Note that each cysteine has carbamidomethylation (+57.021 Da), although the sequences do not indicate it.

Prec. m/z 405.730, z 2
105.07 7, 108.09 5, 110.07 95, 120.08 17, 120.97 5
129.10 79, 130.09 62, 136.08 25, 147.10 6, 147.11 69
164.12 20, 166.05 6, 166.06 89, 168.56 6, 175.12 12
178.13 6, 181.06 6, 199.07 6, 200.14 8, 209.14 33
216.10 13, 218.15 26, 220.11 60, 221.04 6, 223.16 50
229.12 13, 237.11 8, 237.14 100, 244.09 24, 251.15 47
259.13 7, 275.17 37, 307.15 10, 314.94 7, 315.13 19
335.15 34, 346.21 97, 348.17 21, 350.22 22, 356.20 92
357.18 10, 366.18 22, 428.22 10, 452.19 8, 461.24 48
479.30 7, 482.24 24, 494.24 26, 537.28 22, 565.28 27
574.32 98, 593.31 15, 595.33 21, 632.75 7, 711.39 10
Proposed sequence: VHLDAGAK (99%)
Formula: C35H59N11O11
Calculated monoisotopic mass: 809.4396 Da
Cleavages seen: 7 of 7
Observed mass: 809.445 Da
Cleavage: one end was not made by the enzyme
Peak annotations:
mz,ion
237.14,b2
574.32,y6
346.21,y4
110.07,immonium H
356.20,y7²⁺
129.10,y1-H2O
147.11,y1
130.09,y1-NH3
223.16,internal HL-CO
461.24,y5
251.15,internal HL
275.17,y3
209.14,a2
218.15,y2
244.09,internal DAG
366.18,internal HLD
350.22,b3
315.13,internal DAGA
593.31,b6
229.12,internal LD
711.39,y7
357.18,internal LDAG
200.14,y2-H2O

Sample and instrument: The proteins were cleaved with trypsin. Fragmentation by HCD; spectra measured on Orbitrap Fusion Lumos.